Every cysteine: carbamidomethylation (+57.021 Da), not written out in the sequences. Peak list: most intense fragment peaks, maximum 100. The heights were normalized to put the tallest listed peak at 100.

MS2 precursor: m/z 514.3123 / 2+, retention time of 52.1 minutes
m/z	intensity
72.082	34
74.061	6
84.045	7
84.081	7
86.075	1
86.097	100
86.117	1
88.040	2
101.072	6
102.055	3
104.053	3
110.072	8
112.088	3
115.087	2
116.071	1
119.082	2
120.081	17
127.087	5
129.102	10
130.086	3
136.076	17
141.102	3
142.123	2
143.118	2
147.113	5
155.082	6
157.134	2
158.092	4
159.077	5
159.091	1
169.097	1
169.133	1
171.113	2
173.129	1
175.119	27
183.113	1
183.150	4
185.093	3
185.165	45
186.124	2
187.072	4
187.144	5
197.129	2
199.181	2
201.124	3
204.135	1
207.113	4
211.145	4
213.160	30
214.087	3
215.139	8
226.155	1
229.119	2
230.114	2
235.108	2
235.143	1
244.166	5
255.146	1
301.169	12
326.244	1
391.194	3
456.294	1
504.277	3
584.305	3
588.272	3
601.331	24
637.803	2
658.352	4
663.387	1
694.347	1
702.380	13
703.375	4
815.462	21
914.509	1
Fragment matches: imm V = 72.082, imm T = 74.061, imm L/I = 86.097, imm D = 88.040, imm R-NH3 = 112.088, y1-NH3 = 158.092, y1 = 175.119, int. PL-CO = 183.150, a2 = 185.165, int. IT-CO = 187.144, int. IT-H2O = 197.129, int. PL = 211.145, b2 = 213.160, int. IT = 215.139, y5²⁺ = 301.169, b3 = 326.244, y3 = 391.194, y4 = 504.277, y5-NH3 = 584.305, y5 = 601.331, y6 = 702.380, y7 = 815.462
Top candidate: LVITPLTDR (99%)
Modified residues: none; Molecular formula: C46H82N12O14; Calculated monoisotopic mass: 1026.6073 Da; Intensity explained: 66%; Cleavages seen: 6 of 8; Protein: Dynein heavy chain hydrolytic ATP-binding dynein motor region domain-containing protein (PANT1444_LOCUS13069, A0A7S0EVB3); Residues: 205-213; Order taken from the database: L1-V2, T7-D8

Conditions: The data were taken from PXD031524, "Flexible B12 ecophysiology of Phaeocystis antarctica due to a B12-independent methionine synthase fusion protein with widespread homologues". Sample from Phaeocystis antarctica. Enzymatic digestion was performed using trypsin. MS used: Q Exactive.